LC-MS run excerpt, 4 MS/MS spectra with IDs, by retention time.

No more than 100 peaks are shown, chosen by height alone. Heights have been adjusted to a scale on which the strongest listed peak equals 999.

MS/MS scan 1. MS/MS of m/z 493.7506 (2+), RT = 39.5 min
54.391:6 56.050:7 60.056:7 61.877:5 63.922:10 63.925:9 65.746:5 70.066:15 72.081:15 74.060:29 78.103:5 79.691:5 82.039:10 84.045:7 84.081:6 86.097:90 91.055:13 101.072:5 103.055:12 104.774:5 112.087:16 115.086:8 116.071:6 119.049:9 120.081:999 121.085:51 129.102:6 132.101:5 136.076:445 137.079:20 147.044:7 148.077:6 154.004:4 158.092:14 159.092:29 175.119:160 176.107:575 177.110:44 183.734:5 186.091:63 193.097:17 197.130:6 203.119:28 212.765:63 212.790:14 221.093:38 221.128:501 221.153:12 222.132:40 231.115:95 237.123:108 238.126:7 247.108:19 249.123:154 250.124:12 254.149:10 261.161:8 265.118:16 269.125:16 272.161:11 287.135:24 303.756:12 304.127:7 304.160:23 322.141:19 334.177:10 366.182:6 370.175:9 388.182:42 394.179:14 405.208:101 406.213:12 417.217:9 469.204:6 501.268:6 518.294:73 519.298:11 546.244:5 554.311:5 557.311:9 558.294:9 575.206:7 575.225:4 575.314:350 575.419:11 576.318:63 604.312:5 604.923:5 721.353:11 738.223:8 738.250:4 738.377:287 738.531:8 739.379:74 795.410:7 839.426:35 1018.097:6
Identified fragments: 175.119 [y1], 304.160 [y2], 405.208 [y3], 518.294 [y4], 575.314 [y5], 738.377 [y6], 839.426 [y7], 249.123 [b2], 469.204 [b4], 158.092 [y1-NH3], 287.135 [y2-NH3], 388.182 [y3-NH3], 501.268 [y4-NH3], 721.353 [y6-NH3], 231.115 [b2-H2O], 394.179 [b3-H2O], 221.128 [a2], 193.097 [YG-CO internal], 221.093 [YG internal], 237.123 [TY-CO internal], 247.108 [TY-H2O internal], 254.149 [GLT-H2O internal], 265.118 [TY internal], 272.161 [GLT internal], 304.127 [TYG-H2O internal], 322.141 [TYG internal], 334.177 [YGL internal], 74.060 [T immonium], 84.045 [E-H2O immonium], 86.097 [L/I immonium], 112.087 [R-NH3 immonium], 120.081 [F immonium], 136.076 [Y immonium], 121.085 [F immonium 13C], 137.079 [Y immonium 13C], 222.132 [a2 13C], 238.126 [TY-CO internal 13C], 250.124 [b2 13C], 406.213 [y3 13C], 519.298 [y4 13C], 576.318 [y5 13C], 739.379 [y6 13C]
Candidates, best first:
1. FTYGLTER (99%)
Theoretical neutral mass: 985.4869 Da
Backbone bonds with an ion: 7 of 7
Protein's organism: Fructobacillus tropaeoli
Neutral mass: 985.487 Da

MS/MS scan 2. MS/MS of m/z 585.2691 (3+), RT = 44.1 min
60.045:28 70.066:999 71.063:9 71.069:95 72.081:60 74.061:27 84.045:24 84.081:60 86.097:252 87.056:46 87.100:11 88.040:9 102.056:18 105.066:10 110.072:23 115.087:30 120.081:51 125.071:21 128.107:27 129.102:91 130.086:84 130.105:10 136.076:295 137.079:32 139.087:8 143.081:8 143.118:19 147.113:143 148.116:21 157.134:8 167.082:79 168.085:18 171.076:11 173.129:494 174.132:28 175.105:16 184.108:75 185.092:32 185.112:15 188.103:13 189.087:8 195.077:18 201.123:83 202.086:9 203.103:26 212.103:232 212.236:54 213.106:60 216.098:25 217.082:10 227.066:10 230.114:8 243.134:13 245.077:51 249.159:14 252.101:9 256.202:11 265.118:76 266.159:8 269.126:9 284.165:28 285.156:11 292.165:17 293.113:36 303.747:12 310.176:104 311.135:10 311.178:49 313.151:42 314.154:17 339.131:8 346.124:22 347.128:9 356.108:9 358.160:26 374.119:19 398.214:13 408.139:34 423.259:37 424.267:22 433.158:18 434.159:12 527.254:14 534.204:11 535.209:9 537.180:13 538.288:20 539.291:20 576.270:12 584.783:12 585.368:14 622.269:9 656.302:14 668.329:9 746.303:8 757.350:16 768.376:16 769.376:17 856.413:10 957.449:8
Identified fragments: 147.113 [y1], 74.061 [y1++], 398.214 [y3], 527.254 [y4], 656.302 [y5], 757.350 [y6], 201.123 [b2], 129.102 [y1-H2O], 130.086 [y1-NH3], 266.159 [y2-H2O], 60.045 [a1], 173.129 [a2], 356.108 [EDE-H2O internal], 358.160 [DEL internal], 374.119 [EDE internal], 408.139 [YED internal], 537.180 [YEDE internal], 84.045 [E-H2O immonium], 84.081 [K-NH3 immonium], 86.097 [L/I immonium], 87.056 [N immonium], 88.040 [D immonium], 102.056 [E immonium], 110.072 [H immonium], 120.081 [F immonium], 136.076 [Y immonium], 87.100 [L/I immonium 13C], 130.105 [y1-H2O 13C], 137.079 [Y immonium 13C], 148.116 [y1 13C], 174.132 [a2 13C]
Candidates, best first:
1. SIYEDELFTEENHK (90%)
Theoretical neutral mass: 1752.7843 Da
Backbone bonds with an ion: 6 of 13
Protein's organism: Fructobacillus tropaeoli
Neutral mass: 1752.785 Da

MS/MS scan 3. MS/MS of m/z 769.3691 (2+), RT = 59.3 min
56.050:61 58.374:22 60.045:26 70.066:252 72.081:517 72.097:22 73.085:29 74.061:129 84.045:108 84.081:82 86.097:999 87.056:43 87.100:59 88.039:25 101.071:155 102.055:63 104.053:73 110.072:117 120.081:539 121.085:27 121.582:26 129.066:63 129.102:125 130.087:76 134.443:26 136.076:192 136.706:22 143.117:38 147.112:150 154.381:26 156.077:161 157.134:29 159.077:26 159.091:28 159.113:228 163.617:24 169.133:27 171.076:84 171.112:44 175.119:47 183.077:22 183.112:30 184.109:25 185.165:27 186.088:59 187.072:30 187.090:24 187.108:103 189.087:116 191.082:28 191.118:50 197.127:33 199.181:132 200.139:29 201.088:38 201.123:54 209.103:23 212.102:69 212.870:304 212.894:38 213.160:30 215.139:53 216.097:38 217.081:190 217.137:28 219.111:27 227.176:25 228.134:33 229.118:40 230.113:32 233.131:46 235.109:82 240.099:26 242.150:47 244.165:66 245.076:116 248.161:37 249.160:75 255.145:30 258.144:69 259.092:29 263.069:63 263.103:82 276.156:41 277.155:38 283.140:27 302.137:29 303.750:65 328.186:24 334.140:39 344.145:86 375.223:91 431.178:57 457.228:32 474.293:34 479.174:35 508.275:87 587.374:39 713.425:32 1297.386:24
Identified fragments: 147.112 [y1], 276.156 [y2], 375.223 [y3], 474.293 [y4], 587.374 [y5], 217.081 [b2], 479.174 [b4], 129.102 [y1-H2O], 130.087 [y1-NH3], 258.144 [y2-H2O], 74.061 [a1], 189.087 [a2], 328.186 [DLV internal], 344.145 [DLD internal], 457.228 [DLDL internal], 72.081 [V immonium], 84.045 [E-H2O immonium], 84.081 [K-NH3 immonium], 86.097 [L/I immonium], 88.039 [D immonium], 102.055 [E immonium], 120.081 [F immonium], 73.085 [V immonium 13C], 87.100 [L/I immonium 13C], 121.085 [F immonium 13C]
Candidates, best first:
1. TDFDEDLDLVVEK (99%)
Theoretical neutral mass: 1536.7195 Da
Backbone bonds with an ion: 7 of 12
Protein's organism: Fructobacillus tropaeoli
Neutral mass: 1536.724 Da

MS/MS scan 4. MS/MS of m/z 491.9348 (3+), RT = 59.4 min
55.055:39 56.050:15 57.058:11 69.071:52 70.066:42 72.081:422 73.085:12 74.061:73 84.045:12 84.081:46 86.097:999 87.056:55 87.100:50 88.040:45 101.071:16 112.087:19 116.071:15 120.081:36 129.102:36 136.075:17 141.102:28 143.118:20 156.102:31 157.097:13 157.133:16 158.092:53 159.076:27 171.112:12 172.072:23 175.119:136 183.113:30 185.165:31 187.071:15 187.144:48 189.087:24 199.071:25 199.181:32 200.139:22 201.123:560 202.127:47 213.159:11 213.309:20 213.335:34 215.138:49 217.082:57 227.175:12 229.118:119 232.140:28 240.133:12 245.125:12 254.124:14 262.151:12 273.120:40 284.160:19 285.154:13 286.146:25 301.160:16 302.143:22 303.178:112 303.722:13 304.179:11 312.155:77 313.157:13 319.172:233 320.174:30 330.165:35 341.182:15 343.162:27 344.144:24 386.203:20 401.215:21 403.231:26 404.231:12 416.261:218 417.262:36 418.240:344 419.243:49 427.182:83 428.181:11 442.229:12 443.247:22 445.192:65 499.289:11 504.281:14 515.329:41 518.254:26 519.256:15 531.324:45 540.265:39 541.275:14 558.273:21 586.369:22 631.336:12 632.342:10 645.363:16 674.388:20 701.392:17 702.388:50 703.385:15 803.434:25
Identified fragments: 175.119 [y1], 262.151 [y2], 319.172 [y3], 418.240 [y4], 531.324 [y5], 645.363 [y6], 702.388 [y7], 803.434 [y8], 229.118 [b2], 344.144 [b3], 445.192 [b4], 558.273 [b5], 158.092 [y1-NH3], 245.125 [y2-NH3], 301.160 [y3-H2O], 302.143 [y3-NH3], 401.215 [y4-NH3], 427.182 [b4-H2O], 540.265 [b5-H2O], 88.040 [a1], 201.123 [a2], 129.102 [VG-CO internal], 157.097 [VG internal], 159.076 [TG internal], 172.072 [GN internal], 185.165 [IV-CO internal], 187.144 [TI-CO internal], 189.087 [DT-CO internal], 199.071 [DT-H2O internal], 199.181 [II-CO internal], 213.159 [IV internal], 215.138 [TI internal], 217.082 [DT internal], 227.175 [II internal], 273.120 [TGN internal], 285.154 [GNI internal], 312.155 [IDT-H2O internal], 330.165 [IDT internal], 386.203 [ITGN internal], 443.247 [IDTI internal], 72.081 [V immonium], 74.061 [T immonium], 86.097 [L/I immonium], 87.056 [N immonium], 112.087 [R-NH3 immonium], 73.085 [V immonium 13C], 87.100 [L/I immonium 13C], 202.127 [a2 13C], 313.157 [IDT-H2O internal 13C], 320.174 [y3 13C], 419.243 [y4 13C], 428.181 [b4-H2O 13C]
Candidates, best first:
1. DIDTIITGNIVGSR (99%)
Theoretical neutral mass: 1472.7835 Da
Backbone bonds with an ion: 12 of 13
Neutral mass: 1472.783 Da

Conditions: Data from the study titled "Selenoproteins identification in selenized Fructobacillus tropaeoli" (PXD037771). Biological source: Fructobacillus tropaeoli. Sample conditions: strain: CRL 2034; material: cell-free extract; medium: MRSf; time: 24 h growth; extract: size-exclusion chromatography selenium peak fraction, trypsin digest. The enzyme used for digestion was trypsin. Peptides were fragmented with HCD and the spectra were recorded on Q Exactive HF.